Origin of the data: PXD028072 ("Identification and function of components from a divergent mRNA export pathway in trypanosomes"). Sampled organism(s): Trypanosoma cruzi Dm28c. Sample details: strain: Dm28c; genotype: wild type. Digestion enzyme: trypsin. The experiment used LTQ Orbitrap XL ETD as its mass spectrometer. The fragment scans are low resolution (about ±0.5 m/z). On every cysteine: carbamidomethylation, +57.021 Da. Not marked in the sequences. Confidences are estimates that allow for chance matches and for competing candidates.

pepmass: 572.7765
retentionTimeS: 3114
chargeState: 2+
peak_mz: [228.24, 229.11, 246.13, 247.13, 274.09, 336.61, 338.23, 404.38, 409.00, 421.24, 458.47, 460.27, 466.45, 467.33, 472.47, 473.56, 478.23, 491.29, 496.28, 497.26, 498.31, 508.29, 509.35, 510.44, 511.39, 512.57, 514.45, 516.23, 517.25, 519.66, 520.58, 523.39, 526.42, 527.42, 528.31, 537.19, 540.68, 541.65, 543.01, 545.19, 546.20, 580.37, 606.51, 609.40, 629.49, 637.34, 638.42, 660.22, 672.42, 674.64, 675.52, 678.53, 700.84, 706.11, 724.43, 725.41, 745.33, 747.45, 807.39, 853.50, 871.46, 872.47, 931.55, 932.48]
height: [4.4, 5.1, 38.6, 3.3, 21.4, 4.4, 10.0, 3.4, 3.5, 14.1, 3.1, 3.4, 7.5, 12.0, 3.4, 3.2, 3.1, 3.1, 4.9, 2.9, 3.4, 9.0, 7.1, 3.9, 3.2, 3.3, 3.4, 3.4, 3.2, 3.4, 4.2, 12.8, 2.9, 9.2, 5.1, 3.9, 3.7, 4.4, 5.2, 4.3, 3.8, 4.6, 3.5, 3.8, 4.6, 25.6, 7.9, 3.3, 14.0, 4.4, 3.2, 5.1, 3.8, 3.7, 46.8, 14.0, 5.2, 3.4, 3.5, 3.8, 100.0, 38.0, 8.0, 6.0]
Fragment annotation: 246.13: a2; 274.09: b2; 338.23: y2; 421.24: b3; 467.33: y3; 508.29: b4; 580.37: y4; 637.34: y5; 638.42: y5 13C; 724.43: y6; 725.41: y6 13C; 807.39: b7; 853.50: y7-H2O; 871.46: y7; 872.47: y7 13C
Leading candidate: CIFSGLEYR (0.99)
PTMs: only the fixed ones | Mass error: +0.1 ppm | Backbone bonds with an ion: 6 of 8 | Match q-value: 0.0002